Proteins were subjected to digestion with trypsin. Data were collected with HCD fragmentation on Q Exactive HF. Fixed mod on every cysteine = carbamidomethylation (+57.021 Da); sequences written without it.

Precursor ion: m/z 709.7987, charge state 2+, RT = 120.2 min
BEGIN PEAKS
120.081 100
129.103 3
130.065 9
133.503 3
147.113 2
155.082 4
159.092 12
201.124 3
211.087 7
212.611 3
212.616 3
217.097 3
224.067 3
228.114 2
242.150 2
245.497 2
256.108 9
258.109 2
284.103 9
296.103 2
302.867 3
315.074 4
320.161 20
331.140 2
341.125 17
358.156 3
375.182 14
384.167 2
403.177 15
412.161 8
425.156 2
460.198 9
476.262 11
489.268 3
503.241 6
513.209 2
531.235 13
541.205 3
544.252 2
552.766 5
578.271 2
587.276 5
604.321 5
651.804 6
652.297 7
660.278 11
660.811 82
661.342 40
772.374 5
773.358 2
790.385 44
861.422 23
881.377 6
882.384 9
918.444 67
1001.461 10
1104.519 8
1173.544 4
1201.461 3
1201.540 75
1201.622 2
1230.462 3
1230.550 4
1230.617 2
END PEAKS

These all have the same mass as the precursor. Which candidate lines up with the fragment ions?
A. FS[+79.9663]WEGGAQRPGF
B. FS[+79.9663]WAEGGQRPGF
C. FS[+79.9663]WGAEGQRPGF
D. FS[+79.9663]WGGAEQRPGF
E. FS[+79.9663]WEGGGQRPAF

Candidate C. b and y ions matched in the spectrum: 7 for A, 8 for B, 10 for C, 8 for D and 4 for E.

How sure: almost certain
Annotated peaks:
m/z 120.081: immonium F
m/z 155.082: internal-PG
m/z 159.092: immonium W
m/z 217.097: b2-H3PO4
m/z 258.109: internal-GAE
m/z 315.074: b2
m/z 320.161: y3
m/z 403.177: b3-H3PO4
m/z 460.198: b4-H3PO4
m/z 476.262: y4
m/z 531.235: b5-H3PO4
m/z 544.252: y10-NH3(2+)
m/z 552.766: y10(2+)
m/z 578.271: b11-H3PO4(2+)
m/z 587.276: y11-H3PO4(2+)
m/z 604.321: y5
m/z 660.278: b6-H3PO4
m/z 660.811: precursor-H3PO4(2+)
m/z 661.342: y6
m/z 772.374: y7-H2O
m/z 773.358: y7-NH3
m/z 790.385: y7
m/z 861.422: y8
m/z 918.444: y9
m/z 1001.461: b9-H3PO4
m/z 1104.519: y10
m/z 1173.544: y11-H3PO4